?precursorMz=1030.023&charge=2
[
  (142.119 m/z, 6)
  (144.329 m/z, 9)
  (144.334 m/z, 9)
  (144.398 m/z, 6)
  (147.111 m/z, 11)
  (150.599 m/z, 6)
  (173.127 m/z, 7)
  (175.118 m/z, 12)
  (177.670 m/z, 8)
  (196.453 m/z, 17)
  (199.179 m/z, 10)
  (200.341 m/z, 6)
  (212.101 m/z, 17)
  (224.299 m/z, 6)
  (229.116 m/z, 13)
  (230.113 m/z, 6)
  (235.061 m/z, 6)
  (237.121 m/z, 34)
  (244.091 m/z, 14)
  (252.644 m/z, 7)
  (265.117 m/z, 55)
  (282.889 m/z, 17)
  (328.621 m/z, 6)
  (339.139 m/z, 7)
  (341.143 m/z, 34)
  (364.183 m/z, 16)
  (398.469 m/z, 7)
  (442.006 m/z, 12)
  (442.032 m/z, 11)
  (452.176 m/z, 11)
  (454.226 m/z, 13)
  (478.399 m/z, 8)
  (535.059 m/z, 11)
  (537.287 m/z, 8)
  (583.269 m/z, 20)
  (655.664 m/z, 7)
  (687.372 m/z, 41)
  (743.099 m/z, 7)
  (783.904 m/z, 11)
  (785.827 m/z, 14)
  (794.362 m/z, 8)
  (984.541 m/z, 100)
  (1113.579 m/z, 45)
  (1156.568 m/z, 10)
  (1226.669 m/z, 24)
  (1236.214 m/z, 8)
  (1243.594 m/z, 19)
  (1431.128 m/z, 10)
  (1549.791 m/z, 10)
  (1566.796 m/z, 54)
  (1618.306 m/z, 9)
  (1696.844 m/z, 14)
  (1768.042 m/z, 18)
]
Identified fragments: 175.118 (y(1) +R), 687.372 (y(6)), 984.541 (y(9) +PSL), 1113.579 (y(10) +E), 1226.669 (y(11) +I), 1566.796 (y(14) +PNE), 783.904 (y(14)²⁺), 265.117 (b(2) +TY), 364.183 (b(3) +V), 237.121 (a(2)), 212.101 (internal PN), 229.116 (internal VE), 244.091 (internal NE), 341.143 (internal EPN), 454.226 (internal PNEI), 583.269 (internal PNEIE)
Candidate peptides:
- TYVEPNEIEPSLPQSTVR, 90%
Explained intensity: 59%
Species: Sparus aurata
Neutral mass: 2058.031 Da
Stretches of unproven order: T1-Y2, P5-E7, P10-L12, P13-V17

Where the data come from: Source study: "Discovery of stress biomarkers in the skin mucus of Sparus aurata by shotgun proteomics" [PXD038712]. The specimen is from Sparus aurata. Sample details: material: skin mucus; treatment: repeated net-handling. The sample was digested using trypsin. Data were collected on Q Exactive.